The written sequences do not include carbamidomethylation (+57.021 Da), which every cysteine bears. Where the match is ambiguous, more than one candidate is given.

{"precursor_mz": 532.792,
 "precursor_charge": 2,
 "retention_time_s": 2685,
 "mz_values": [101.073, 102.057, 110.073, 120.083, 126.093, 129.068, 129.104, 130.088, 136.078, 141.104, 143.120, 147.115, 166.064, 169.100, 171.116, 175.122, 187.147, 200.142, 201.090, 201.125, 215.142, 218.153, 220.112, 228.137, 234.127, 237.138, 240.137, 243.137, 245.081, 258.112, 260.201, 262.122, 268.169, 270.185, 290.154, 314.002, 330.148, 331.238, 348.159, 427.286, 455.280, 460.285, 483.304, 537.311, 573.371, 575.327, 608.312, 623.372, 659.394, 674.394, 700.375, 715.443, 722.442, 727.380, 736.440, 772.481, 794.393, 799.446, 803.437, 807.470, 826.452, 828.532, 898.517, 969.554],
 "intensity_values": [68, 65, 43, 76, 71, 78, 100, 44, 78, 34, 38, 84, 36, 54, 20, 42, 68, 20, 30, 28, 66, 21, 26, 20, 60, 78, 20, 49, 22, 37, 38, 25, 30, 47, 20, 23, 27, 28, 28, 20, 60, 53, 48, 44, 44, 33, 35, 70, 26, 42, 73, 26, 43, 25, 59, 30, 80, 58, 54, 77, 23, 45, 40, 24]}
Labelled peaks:
147.115: y1
218.153: y2
331.238: y3
460.285: y4
573.371: y5
736.440: y6
807.470: y7
129.068: b2
258.112: b3
129.104: y1-H2O
130.088: y1-NH3
200.142: y2-H2O
201.125: y2-NH3
101.073: a2
102.057: immonium E
136.078: immonium Y
Top candidate: GAEAYIELAK (0.99)
PTMs: none
Molecular formula: C48H77N11O16
Bond coverage: 8 of 9
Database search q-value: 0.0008
Measured neutral mass: 1063.569 Da

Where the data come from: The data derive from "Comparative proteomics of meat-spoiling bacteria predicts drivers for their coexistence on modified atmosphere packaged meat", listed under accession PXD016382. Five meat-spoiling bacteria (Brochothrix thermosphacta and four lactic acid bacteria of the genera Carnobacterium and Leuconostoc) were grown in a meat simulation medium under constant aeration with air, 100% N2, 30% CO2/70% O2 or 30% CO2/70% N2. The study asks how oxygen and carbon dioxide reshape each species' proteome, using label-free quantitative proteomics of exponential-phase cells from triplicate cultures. Sample conditions: material: bacterial cells; medium: meat simulation medium; time: exponential growth phase. Digestion of the proteins employed trypsin. Spectra from Q Exactive HF-X, fragmentation method HCD.